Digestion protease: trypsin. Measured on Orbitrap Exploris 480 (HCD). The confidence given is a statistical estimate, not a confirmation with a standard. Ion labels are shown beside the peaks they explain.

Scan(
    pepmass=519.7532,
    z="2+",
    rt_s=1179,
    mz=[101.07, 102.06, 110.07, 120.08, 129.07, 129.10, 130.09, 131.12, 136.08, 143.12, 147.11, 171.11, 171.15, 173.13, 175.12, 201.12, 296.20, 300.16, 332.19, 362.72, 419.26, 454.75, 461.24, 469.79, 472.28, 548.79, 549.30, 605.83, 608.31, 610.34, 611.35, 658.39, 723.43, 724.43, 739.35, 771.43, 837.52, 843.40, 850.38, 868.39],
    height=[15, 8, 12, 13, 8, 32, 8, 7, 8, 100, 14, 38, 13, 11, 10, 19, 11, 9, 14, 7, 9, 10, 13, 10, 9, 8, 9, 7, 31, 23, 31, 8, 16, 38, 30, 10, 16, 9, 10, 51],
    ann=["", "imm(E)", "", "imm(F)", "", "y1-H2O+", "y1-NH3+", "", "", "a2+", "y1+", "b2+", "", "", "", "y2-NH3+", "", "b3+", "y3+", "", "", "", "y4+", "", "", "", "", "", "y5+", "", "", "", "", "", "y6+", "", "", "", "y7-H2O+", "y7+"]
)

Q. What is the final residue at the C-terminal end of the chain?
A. Lysine, written K.

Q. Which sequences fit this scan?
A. {"AVEMFENAK": "99%"}

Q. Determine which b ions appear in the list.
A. b2 and b3.

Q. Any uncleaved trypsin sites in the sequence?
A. None were missed.

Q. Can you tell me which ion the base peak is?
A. m/z 143.12, ion a2+, the first 2 residues (AV), charge 1+, minus CO.